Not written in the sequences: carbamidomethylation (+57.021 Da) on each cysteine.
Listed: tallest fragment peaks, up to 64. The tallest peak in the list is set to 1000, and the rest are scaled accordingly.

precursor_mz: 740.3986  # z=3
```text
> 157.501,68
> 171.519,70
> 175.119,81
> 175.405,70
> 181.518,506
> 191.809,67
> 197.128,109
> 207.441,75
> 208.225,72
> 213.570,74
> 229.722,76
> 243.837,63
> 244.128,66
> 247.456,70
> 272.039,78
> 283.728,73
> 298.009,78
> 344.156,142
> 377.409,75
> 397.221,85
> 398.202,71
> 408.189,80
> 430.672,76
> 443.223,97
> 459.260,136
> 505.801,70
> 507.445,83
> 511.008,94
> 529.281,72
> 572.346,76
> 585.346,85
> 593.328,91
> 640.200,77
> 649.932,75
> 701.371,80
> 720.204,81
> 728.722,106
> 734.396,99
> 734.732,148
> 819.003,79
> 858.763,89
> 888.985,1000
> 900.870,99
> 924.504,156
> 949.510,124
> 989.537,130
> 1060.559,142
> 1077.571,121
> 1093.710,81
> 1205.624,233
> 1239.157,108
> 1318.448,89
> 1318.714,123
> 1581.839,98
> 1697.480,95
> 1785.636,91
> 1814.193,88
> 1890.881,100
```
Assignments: y1 (175.119); y8 (949.510); y9 (1077.571); y10 (1205.624); y11 (1318.714); y15²⁺ (888.985); y16²⁺ (924.504); y19²⁺ (1060.559); b3 (244.128); b5 (443.223); parent-H2O³⁺ (734.396); int(GSQA) (344.156); int(PVYV) (459.260); int(PVYVI) (572.346); parent-H2O³⁺ M+1 (734.732)
Hits:
1) VGSQAPVYVIQQEFAALKDR, 90%
Elemental formula: C100H159N27O30
Mass error: -0.3 ppm
Organism: Chlamydomonas reinhardtii
Order not shown by the fragments: G2-S3, P6-V9, E13-D19

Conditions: Origin (species): Chlamydomonas reinhardtii. The sample: strain: CC-4422 (dhc1b-3, mt+); genotype: dhc1b-3 temperature-sensitive dynein-2 heavy chain mutant; material: cilia; treatment: 34 °C for 10 hours, in situ DSSO cross-linking; medium: Tris-acetate-phosphate (TAP); extract: DSSO cross-linked peptides, size exclusion chromatography fraction; fraction: SEC C4. Proteins were subjected to digestion with trypsin. Mass spectrometer: Orbitrap Eclipse.